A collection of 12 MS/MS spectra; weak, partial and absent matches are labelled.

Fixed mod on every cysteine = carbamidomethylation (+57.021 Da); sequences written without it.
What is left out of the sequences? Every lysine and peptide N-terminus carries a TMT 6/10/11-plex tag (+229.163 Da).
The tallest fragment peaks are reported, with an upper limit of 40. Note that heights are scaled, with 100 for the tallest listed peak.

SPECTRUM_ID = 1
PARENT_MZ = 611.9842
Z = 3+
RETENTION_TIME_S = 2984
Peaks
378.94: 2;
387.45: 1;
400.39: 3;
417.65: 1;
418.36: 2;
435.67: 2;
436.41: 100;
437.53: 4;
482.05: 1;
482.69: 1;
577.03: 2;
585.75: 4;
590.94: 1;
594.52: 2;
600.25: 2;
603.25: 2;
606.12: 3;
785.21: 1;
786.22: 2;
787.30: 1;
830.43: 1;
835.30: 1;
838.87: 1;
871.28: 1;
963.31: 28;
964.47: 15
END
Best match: RLWADPGAQACFGR - 60%; other - 40%
Fragment matches: 963.31 is y9; 436.41 is b5 2+; 606.12 is parent-H2O 3+; 964.47 is y9 13C

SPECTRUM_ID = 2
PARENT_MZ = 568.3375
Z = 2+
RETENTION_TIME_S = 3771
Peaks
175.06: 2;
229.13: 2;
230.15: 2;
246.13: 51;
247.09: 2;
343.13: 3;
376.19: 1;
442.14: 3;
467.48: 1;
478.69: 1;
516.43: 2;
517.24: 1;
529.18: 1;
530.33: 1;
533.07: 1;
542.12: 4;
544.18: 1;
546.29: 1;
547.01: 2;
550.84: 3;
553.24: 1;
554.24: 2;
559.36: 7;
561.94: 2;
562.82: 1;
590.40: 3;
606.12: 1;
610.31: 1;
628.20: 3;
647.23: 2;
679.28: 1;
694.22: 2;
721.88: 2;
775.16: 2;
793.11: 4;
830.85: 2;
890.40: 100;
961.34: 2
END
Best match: LVSVFDAR - 99%
Precursor error: +0.4 ppm
Stretches of unproven order: S3-V4, F5-D6, A7-R8
Fragment matches: 246.13 is y2; 694.22 is y6; 793.11 is y7; 442.14 is b2; 628.20 is b4; 890.40 is b6; 229.13 is y2-NH3; 559.36 is parent-H2O 2+

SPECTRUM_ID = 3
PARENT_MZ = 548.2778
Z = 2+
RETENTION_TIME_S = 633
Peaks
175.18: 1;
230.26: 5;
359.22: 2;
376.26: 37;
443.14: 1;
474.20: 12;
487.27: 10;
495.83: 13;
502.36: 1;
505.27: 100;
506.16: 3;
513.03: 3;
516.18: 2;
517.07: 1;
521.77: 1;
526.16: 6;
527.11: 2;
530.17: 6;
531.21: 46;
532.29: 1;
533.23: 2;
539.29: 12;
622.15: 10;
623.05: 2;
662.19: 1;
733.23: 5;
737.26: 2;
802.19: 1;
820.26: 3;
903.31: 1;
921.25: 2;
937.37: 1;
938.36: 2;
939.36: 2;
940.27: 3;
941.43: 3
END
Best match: EDSTASTR - 90%
Precursor error: +0.3 ppm
Stretches of unproven order: E1-D2, S3-T4, T7-R8
Fragment matches: 622.15 is y6; 474.20 is b2; 662.19 is b4; 733.23 is b5; 820.26 is b6; 903.31 is b7-H2O; 539.29 is parent-H2O 2+; 623.05 is y6 13C

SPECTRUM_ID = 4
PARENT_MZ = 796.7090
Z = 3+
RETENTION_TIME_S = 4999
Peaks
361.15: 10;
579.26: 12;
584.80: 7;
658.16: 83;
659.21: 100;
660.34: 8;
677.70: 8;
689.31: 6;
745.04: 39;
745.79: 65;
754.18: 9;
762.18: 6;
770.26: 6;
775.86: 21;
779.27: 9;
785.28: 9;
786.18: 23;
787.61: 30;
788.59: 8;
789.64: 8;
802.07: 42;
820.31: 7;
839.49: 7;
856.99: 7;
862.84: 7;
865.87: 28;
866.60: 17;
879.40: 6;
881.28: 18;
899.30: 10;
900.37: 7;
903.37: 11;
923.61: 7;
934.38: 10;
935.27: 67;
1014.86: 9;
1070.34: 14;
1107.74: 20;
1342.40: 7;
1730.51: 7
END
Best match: LSDCSDYSGQFLQPEAWR - 90%
Precursor error: -0.1 ppm
Stretches of unproven order: L1-Y7, S8-Q10, P14-A16
Fragment matches: 361.15 is y2; 658.16 is y5; 786.18 is y6; 899.30 is y7; 1070.34 is b7; 1342.40 is b10; 745.79 is b11 2+; 802.07 is b12 2+; 1730.51 is b13; 865.87 is b13 2+; 1107.74 is b17 2+; 881.28 is y7-H2O; 856.99 is b13-H2O 2+; 879.40 is a6; 579.26 is b8 2+ or y9-NH3 2+; 1014.86 is b16 2+ or y17-NH3 2+; 900.37 is y7 13C

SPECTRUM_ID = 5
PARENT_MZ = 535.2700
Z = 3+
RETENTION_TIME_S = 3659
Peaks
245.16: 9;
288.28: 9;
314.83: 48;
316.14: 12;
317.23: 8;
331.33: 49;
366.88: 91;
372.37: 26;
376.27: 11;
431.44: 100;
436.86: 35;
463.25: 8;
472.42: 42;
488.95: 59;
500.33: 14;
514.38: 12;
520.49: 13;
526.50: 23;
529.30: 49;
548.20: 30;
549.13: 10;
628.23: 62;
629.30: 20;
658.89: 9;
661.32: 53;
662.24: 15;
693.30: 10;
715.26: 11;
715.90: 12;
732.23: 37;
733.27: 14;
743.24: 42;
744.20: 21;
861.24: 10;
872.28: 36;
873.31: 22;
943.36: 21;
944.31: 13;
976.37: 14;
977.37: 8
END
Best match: SCALAEDPQDLR - 99%
Precursor error: +0.4 ppm
Stretches of unproven order: S1-A3, P8-D10
Fragment matches: 628.23 is y5; 314.83 is y5 2+; 743.24 is y6; 372.37 is y6 2+; 872.28 is y7; 436.86 is y7 2+; 943.36 is y8; 472.42 is y8 2+; 548.20 is b3; 661.32 is b4; 732.23 is b5; 861.24 is b6; 431.44 is b6 2+; 976.37 is b7; 488.95 is b7 2+; 658.89 is b10 2+; 715.26 is b11 2+; 463.25 is y8-H2O 2+; 549.13 is b3 13C; 629.30 is y5 13C; 662.24 is b4 13C; 733.27 is b5 13C; 744.20 is y6 13C; 873.31 is y7 13C; 944.31 is y8 13C; 977.37 is b7 13C

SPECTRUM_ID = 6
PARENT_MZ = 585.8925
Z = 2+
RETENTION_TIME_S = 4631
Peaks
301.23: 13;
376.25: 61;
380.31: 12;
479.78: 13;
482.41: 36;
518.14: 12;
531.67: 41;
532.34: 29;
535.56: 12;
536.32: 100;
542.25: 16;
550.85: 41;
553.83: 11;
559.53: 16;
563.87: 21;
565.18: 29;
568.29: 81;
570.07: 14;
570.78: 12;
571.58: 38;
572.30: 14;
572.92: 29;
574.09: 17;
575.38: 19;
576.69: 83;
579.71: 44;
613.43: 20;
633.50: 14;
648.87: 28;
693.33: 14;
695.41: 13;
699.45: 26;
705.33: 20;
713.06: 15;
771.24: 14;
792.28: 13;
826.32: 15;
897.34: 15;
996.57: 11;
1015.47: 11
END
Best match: AVLSILAVR - 99%
Precursor error: +0.5 ppm
Stretches of unproven order: L3-L6
Fragment matches: 771.24 is y7; 301.23 is b1; 826.32 is b6; 897.34 is b7; 996.57 is b8; 695.41 is b5-H2O; 576.69 is parent-H2O 2+

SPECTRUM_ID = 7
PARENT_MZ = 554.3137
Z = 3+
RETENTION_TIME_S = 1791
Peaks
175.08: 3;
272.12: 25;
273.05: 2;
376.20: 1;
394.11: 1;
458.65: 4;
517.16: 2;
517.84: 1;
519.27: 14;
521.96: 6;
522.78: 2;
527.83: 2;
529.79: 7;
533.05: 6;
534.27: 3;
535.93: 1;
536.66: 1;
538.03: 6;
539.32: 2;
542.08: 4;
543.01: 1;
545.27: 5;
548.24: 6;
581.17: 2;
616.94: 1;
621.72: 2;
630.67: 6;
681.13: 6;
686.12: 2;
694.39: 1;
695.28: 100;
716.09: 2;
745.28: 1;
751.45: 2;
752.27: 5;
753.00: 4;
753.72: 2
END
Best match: AKEEGTSVEPR - 99%
Precursor error: -0.3 ppm
Stretches of unproven order: K2-T6, S7-E9
Fragment matches: 175.08 is y1; 272.12 is y2; 681.13 is y10 2+; 538.03 is b6 2+; 695.28 is b9 2+

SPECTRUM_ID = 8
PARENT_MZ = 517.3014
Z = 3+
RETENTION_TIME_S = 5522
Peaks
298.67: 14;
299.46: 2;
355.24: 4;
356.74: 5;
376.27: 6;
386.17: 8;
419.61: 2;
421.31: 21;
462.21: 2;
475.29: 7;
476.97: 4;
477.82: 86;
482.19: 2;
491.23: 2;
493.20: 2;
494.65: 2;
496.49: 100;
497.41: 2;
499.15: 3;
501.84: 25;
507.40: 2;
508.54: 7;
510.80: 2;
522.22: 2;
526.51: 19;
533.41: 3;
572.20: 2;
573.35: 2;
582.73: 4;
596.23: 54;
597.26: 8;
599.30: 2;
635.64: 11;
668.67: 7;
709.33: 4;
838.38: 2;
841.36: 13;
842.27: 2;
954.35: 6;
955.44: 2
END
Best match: SPQGLELPLPNR - 99%
Precursor error: -0.2 ppm
Stretches of unproven order: S1-G4, P10-R12
Fragment matches: 386.17 is y3; 499.15 is y4; 596.23 is y5; 298.67 is y5 2+; 709.33 is y6; 355.24 is y6 2+; 838.38 is y7; 599.30 is b4; 841.36 is b6; 421.31 is b6 2+; 954.35 is b7; 477.82 is b7 2+; 526.51 is b8 2+; 582.73 is b9 2+; 482.19 is y4-NH3; 597.26 is y5 13C; 842.27 is b6 13C; 955.44 is b7 13C

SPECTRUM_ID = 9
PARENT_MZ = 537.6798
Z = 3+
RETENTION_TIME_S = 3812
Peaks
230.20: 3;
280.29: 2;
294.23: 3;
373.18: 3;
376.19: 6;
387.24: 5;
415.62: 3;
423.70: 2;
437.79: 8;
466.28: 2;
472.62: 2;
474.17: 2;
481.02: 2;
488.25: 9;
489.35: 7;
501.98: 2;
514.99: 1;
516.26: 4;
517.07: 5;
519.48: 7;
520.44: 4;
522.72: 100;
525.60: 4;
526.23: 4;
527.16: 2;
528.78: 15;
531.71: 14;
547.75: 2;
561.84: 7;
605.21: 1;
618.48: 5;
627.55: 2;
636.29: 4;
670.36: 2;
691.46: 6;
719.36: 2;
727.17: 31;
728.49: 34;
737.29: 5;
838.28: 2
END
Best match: KWTTFLK - 99%
Precursor error: +0.7 ppm
Stretches of unproven order: none
Fragment matches: 376.19 is y1; 636.29 is y3; 737.29 is y4; 294.23 is b1 2+; 387.24 is b2 2+; 437.79 is b3 2+; 488.25 is b4 2+; 561.84 is b5 2+; 531.71 is parent-H2O 3+

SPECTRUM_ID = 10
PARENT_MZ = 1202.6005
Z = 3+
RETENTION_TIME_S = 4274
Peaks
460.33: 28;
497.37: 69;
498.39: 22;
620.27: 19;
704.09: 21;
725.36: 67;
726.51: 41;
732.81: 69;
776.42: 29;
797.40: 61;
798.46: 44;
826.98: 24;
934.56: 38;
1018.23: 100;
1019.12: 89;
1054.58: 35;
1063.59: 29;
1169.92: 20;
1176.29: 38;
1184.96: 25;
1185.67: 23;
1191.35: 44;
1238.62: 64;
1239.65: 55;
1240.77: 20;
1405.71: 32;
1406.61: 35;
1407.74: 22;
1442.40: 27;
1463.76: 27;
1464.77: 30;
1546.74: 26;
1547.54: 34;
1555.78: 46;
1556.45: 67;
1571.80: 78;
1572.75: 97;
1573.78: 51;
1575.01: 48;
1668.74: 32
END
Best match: ETPPAPTSGTTSGSAPASGATSGPAPTSGVGSGVGPAPR - 60%; other - 40%
Fragment matches: 497.37 is y5; 797.40 is y9; 1238.62 is y14; 620.27 is y14 2+; 1406.61 is y16; 704.09 is y16 2+; 1463.76 is y17; 1018.23 is y24 2+; 460.33 is b2; 725.36 is b5; 1571.80 is b15; 1668.74 is b16; 1184.96 is b25 2+; 1546.74 is b34-H2O 2+ or b34-NH3 2+; 498.39 is y5 13C; 726.51 is b5 13C; 1239.65 is y14 13C; 1407.74 is y16 13C; 1464.77 is y17 13C

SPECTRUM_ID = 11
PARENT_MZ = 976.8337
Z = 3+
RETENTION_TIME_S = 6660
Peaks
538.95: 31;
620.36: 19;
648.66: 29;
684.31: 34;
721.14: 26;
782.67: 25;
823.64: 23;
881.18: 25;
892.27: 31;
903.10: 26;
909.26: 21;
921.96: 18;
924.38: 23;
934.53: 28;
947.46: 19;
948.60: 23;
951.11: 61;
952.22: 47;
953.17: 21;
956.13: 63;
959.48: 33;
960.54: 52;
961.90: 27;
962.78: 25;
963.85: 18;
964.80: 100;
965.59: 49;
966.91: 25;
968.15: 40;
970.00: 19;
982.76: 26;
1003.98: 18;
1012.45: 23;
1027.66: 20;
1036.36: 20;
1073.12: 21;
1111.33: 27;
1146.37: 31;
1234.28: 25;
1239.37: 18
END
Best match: FQALCNLYGAITIAQAMIFCHTR - 60%; other - 40%
Fragment matches: 782.67 is b12-H2O 2+; 947.46 is b15 2+ or y7-NH3

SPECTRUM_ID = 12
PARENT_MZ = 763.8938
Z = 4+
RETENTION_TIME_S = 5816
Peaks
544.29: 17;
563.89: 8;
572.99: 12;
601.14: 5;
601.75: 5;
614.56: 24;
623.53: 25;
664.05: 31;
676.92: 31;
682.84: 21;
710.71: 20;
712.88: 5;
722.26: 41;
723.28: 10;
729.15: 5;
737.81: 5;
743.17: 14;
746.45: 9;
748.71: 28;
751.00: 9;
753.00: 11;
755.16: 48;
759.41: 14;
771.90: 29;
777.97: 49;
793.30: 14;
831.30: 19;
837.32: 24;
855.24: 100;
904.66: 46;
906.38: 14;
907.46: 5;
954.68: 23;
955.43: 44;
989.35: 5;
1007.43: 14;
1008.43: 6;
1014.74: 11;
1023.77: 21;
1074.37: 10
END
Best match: TYLDALTHTVPLRPAGAEEEDQSGPR - 90%
Precursor error: -0.1 ppm
Stretches of unproven order: T1-D4, T9-V10, P11-D21, Q22-R26
Fragment matches: 544.29 is y5; 855.24 is y16 2+; 955.43 is y18 2+; 1023.77 is y19 2+; 682.84 is y19 3+; 1074.37 is y20 2+; 722.26 is b4; 793.30 is b5; 906.38 is b6; 1007.43 is b7; 572.99 is b8 2+; 837.32 is b21 3+; 989.35 is b7-H2O; 623.53 is b9 2+ or y12 2+; 777.97 is b12 2+ or y22 3+; 904.66 is b14 2+ or y17 2+; 759.41 is parent-H2O 4+; 723.28 is b4 13C; 907.46 is b6 13C; 1008.43 is b7 13C

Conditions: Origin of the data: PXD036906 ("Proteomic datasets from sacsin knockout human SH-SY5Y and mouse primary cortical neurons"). The material is from Mus musculus. The study asks how loss of sacsin, the protein mutated in the inherited cerebellar ataxia ARSACS, causes cellular deficits. Sacsin knockout and wild type human SH-SY5Y cells and mouse primary cortical neurons were profiled by proteome, phosphoproteome, kinome and surfaceome analyses. The single run here is a TMT-multiplexed primary neuron proteome search result that combines both genotypes. Protein digestion was performed with trypsin. Fragmentation was carried out by CID. Fragments were measured at unit resolution, so match them within 0.5 m/z.